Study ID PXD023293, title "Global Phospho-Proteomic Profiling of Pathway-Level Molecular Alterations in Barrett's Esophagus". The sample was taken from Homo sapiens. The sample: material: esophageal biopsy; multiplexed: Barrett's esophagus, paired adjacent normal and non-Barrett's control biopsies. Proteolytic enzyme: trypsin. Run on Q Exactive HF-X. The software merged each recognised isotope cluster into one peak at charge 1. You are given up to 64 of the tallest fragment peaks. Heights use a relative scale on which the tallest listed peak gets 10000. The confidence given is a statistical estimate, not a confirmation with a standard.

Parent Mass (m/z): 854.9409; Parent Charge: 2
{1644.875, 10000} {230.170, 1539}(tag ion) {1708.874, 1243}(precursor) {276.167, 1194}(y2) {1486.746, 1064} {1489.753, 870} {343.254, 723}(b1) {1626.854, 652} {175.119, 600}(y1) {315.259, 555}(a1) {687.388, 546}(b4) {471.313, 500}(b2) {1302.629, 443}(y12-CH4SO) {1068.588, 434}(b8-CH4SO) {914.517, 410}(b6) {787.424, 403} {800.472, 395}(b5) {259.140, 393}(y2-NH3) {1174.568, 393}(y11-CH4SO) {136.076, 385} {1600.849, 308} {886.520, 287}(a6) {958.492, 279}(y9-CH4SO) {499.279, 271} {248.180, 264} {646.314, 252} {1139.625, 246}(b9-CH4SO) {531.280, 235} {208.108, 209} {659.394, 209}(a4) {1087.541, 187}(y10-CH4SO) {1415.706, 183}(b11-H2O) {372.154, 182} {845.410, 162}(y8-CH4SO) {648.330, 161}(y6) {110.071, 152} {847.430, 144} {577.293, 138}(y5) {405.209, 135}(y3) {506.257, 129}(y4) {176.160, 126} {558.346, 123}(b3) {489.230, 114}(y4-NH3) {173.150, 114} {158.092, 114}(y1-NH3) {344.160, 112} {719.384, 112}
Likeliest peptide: [TMT6plex]-LQSEINM[Oxidation]AATETR
Probability correct: 0.99
Modifications: a TMT 6/10/11-plex tag on the N-terminus and oxidation on M7; Formula: C67[13C]4H122N19[15N]O26S; Calculated mass: 1707.8664 Da; Mass error: +0.5 ppm; Explained intensity: 43%; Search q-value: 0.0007; Protein match: Periplakin (PPL, O60437); Measured neutral mass: 1707.867 Da; Residues whose order the peaks leave open: none